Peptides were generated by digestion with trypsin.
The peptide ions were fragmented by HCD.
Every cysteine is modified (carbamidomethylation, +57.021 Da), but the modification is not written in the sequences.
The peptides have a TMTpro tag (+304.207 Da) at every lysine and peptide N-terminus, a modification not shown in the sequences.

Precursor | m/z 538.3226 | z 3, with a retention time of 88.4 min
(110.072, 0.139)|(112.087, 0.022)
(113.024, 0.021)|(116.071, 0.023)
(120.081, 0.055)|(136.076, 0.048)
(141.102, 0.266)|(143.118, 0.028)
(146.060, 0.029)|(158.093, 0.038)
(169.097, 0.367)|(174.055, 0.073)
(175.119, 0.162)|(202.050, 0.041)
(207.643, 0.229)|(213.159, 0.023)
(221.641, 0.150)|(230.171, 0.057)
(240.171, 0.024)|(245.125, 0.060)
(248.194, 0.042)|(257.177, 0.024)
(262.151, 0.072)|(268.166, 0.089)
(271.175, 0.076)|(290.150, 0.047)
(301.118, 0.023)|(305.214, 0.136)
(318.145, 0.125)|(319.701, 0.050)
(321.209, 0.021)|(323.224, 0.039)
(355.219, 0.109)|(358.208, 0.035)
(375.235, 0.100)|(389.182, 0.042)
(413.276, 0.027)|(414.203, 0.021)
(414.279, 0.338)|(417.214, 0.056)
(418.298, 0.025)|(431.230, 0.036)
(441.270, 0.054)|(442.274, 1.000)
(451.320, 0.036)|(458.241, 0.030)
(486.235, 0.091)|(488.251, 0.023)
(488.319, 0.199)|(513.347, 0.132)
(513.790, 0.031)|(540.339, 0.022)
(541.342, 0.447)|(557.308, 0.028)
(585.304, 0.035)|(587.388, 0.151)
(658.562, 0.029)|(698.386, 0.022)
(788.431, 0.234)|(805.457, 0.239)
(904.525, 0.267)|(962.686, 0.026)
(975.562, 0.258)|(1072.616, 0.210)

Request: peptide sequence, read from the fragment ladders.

The 3+ precursor ion, m/z 538.3226, has neutral mass 1611.946 Da.

Beginning at water plus a proton (19.018), read the y ions from the C-terminus:
y1 175.119: +156.101 = R
y2 262.151: +87.032 = S
y3 375.235: +113.084 = L/I
y4 488.319: +113.084 = L/I
y5 587.388: +99.069 = V
y? 805.457: +218.069 = possibly A + M(+15.99), or M + S
y? 904.525: +99.068 = V
y? 975.562: +71.037 = A
y? 1072.616: +97.054 = P
Last y ion to MH+: 540.34 = possibly H + V, after taking off the terminal +304.21

b series, N-terminal end first, starting from the mass of a proton (1.007):
b1 442.274: +441.267 = H with the terminal +304.21
b2 541.342: +99.068 = V

Sequence with mass gaps: HVPAV<218.069>VLLSR. Leu and Ile weigh the same, so both are written L.

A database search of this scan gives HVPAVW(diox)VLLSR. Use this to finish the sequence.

W(diox) weighs 218.069, for the gap of 218.069.
Its calculated mass is 1611.942 Da, and the precursor gives 1611.946.

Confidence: very likely
Peak labels:
- y1 +R, 175.12
- y2 +S, 262.15
- y3 +L, 375.24
- y4 +L, 488.32
- y5 +V, 587.39
- y6 +W(diox), 805.46
- y7 +V, 904.53
- y8 +A, 975.56
- y9 +P, 1072.62
- b1 +H, 442.27
- b1++, 221.64
- b2 +V, 541.34
- b2++, 271.18
- b3++ +P, 319.70
- b4++ +A, 355.22
- b6++ +VW(diox), 513.79
- y1-NH3, 158.09
- y2-NH3, 245.13
- y3-NH3, 358.21
- y6-NH3, 788.43
- a1, 414.28
- a2, 513.35
- int. PA-CO, 141.10
- int. PA, 169.10
- int. VL, 213.16
- int. VPA, 268.17
- int. VW(diox)-CO, 290.15
- int. VW(diox), 318.15
- int. AVW(diox), 389.18
- int. VLLS, 413.28
- int. VW(diox)V, 417.21
- int. W(diox)VL, 431.23
- int. PAVW(diox), 486.24
- int. AVW(diox)V, 488.25
- int. PAVW(diox)V, 585.30
- int. PAVW(diox)VL, 698.39
- imm H, 110.07
- imm R-NH3, 112.09
- whole tag, 305.21